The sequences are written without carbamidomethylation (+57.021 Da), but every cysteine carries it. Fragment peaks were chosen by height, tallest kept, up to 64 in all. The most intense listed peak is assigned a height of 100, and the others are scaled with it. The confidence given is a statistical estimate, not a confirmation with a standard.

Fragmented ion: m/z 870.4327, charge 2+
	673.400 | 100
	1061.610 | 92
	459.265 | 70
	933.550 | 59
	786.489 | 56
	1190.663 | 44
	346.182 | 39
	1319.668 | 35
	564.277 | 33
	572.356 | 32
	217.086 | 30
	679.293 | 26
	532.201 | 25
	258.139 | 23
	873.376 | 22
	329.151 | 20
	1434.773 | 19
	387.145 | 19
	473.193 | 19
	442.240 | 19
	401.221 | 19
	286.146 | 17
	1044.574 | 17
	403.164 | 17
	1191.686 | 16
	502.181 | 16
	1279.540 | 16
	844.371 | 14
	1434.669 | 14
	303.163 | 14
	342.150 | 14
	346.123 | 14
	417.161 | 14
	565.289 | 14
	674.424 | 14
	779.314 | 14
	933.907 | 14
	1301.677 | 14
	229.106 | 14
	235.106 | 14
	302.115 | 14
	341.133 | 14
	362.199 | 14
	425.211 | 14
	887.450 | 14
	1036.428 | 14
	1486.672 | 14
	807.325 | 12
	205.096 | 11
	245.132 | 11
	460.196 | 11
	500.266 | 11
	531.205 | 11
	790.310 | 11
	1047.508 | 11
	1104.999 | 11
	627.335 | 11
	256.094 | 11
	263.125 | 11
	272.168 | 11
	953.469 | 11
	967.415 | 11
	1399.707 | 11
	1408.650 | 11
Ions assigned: y3 +GNR at 346.182 | y4 +L at 459.265 | y5 +I at 572.356 | y6 +T at 673.400 | y7 +I at 786.489 | y8 +F at 933.550 | y9 +Q at 1061.610 | y10 +E at 1190.663 | b2 +FG at 205.096 | b7 at 807.325 | y3-NH3 at 329.151 | y4-NH3 at 442.240 | y9-NH3 at 1044.574 | y11-H2O at 1301.677 | b4-H2O at 403.164 | b5-H2O at 532.201 | b13-NH3 at 1434.669 | internal-TDE at 346.123 | internal-DEEQ at 502.181
Sequences that fit:
- FGTDEEQFITILGNR [0.99]
Chemical formula: C77H118N20O26; Theoretical neutral mass: 1738.8526 Da; Precursor mass error: -1.0 ppm; Bond coverage: 9 of 14; Measured neutral mass: 1738.851 Da; Residues the ladder does not order: F1-G2, T3-E5, G13-R15

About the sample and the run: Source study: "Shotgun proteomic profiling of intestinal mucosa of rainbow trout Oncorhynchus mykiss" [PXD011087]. In terms of species, the sample is from Oncorhynchus mykiss. Recorded for this sample: material: posterior intestinal mucosa; treatment: Yersinia ruckeri biotype 2 (A7959-11) bath exposure; time: 3 days post exposure; extract: FASP tryptic digest. The protease used was trypsin. Acquisition was done on TripleTOF 5600.